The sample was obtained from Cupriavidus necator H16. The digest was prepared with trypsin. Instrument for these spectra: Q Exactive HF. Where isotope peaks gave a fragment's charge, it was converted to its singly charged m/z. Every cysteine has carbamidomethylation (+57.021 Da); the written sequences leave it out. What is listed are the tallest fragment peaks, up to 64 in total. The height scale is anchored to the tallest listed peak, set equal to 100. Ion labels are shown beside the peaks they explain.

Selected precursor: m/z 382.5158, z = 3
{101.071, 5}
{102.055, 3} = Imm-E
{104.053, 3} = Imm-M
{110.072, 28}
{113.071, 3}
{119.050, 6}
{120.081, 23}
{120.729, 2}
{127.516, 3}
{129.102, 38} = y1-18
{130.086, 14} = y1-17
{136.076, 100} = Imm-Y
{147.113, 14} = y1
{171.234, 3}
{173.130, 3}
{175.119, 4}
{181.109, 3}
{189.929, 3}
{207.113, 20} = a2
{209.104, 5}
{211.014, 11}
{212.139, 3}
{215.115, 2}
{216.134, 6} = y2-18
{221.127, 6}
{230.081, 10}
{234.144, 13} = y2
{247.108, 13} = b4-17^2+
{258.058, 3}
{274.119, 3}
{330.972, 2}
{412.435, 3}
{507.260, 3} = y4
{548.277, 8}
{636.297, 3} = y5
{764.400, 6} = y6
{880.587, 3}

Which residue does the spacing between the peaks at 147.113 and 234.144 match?
The residue matching the gap of 87.031 is serine (S), residue mass 87.032.

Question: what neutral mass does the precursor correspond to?
Neutral mass: 1144.526 Da; formula: (m/z − 1.00728) × 3.

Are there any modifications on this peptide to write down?
Yes. To report: oxidation on M3.

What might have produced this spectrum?
AYM[Oxidation]KECLSK (confidence 0.99)

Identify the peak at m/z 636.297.
The identity of the m/z 636.297 peak is y5: the last 5 residues (ECLSK), charge 1+.

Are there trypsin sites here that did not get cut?
1 (after K4).

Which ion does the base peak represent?
Ion Imm-Y is the peak at m/z 136.076: the immonium ion of tyrosine.